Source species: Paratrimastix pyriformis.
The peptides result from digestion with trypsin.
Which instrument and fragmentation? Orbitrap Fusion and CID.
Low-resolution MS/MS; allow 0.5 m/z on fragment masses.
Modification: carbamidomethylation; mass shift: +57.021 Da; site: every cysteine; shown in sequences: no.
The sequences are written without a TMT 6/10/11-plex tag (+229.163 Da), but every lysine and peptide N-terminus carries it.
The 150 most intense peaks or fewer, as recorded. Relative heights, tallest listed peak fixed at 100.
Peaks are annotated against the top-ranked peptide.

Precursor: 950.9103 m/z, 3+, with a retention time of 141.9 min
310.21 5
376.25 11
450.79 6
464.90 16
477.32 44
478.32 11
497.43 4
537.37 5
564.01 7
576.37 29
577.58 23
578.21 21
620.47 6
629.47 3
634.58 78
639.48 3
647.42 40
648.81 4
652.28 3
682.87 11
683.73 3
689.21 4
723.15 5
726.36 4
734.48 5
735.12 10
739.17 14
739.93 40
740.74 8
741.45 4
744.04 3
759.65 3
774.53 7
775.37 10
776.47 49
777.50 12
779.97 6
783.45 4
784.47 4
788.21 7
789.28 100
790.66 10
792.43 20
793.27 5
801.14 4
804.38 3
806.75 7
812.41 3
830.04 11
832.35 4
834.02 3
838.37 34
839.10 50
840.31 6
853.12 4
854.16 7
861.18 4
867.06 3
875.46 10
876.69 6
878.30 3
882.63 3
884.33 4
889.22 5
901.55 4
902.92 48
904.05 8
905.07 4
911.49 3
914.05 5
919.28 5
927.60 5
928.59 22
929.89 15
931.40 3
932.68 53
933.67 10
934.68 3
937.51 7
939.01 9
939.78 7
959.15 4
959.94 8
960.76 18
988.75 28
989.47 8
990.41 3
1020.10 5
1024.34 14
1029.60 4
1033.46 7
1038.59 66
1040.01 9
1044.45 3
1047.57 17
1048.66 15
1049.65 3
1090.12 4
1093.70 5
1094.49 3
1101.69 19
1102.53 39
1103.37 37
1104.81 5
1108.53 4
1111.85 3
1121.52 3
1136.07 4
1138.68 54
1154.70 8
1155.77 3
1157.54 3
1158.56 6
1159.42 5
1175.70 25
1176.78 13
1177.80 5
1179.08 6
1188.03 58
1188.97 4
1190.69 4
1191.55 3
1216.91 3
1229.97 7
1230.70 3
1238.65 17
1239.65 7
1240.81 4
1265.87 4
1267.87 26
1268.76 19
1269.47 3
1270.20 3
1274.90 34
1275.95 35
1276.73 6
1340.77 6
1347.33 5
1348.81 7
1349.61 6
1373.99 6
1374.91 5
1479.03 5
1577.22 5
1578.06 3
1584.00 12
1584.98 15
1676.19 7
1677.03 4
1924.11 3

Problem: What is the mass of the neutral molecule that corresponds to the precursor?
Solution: 2849.709 Da [(m/z − 1.00728) × 3].

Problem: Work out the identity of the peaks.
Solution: 376.25 y1 +K, 477.32 y2 +T, 576.37 y3 +V, 647.42 y4 +A, 776.47 y5 +E, 875.46 y6 +V, 932.68 y7 +G, 1047.57 y8 +D, 1175.70 y9 +Q, 1274.90 y10 +V, 744.04 y12^2+ +LV, 1584.00 y13 +P, 792.43 y13^2+, 928.59 b4, 464.90 b4^2+, 1154.70 b6 +PE, 578.21 b6^2+, 1267.87 b7 +I, 634.58 b7^2+, 682.87 b8^2+ +P, 739.93 b9^2+ +L, 789.28 b10^2+ +V, 1676.19 b11 +V, 838.37 b11^2+, 902.92 b12^2+ +Q, 988.75 b14^2+ +DG, 1038.59 b15^2+ +V, 1102.53 b16^2+ +E, 1188.03 b18^2+ +AV, 1238.65 b19^2+ +T, 735.12 y12-H2O^2+, 478.32 y2 isotope, 777.50 y5 isotope, 933.67 y7 isotope, 1048.66 y8 isotope, 1155.77 b6 isotope, 1176.78 y9 isotope, 1268.76 b7 isotope, 1677.03 b11 isotope

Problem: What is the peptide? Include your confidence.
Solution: IEKVPEIPLVVQDGVEAVTK (almost certain)

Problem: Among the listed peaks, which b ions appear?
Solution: b4, b6, b7, b8, b9, b10, b11, b12, b14, b15, b16, b18 and b19.